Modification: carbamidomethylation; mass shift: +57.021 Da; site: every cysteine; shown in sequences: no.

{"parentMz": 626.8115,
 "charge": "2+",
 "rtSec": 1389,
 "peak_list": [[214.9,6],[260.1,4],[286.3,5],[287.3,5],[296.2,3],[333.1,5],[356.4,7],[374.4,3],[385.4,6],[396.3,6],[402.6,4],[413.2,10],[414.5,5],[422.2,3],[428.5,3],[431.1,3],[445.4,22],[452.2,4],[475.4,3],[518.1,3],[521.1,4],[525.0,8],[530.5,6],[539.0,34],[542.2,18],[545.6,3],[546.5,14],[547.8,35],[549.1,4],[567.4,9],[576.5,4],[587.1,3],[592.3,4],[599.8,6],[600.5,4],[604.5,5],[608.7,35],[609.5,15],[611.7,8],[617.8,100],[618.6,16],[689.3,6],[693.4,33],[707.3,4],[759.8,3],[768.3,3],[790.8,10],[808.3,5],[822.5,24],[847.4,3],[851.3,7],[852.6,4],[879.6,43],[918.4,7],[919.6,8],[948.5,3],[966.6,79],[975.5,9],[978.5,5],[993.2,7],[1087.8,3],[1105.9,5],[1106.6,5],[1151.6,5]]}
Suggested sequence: TGQSGEFTGQLK (almost certain)
Molecular formula: C53H85N15O20 | Mass error: -0.9 ppm | Bonds covered: 9 of 11
Assigned peaks: 260.1 is y2; 287.3 is b3; 374.4 is b4; 413.2 is b5-H2O; 445.4 is y4; 539.0 is y10-H2O++; 542.2 is b6-H2O; 546.5 is y5; 547.8 is y10++; 567.4 is y11-H2O++; 617.8 is precursor-H2O++; 689.3 is b7-H2O; 693.4 is y6; 707.3 is b7; 808.3 is b8; 822.5 is y7; 847.4 is b9-H2O; 879.6 is y8; 948.5 is y9-H2O; 966.6 is y9; 975.5 is b10-H2O; 1151.6 is y11

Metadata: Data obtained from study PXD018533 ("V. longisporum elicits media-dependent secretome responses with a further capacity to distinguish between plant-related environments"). Origin (species): Verticillium longisporum. The sample: strain: Vl43; material: culture supernatant (exoproteome); medium: simulated xylem medium; time: 4 days in test medium after 4 days pre-culture. The digestion used trypsin. The mass spectrometer used was LTQ Orbitrap Velos, with CID as the fragmentation method. Low-resolution MS/MS; allow 0.5 m/z on fragment masses.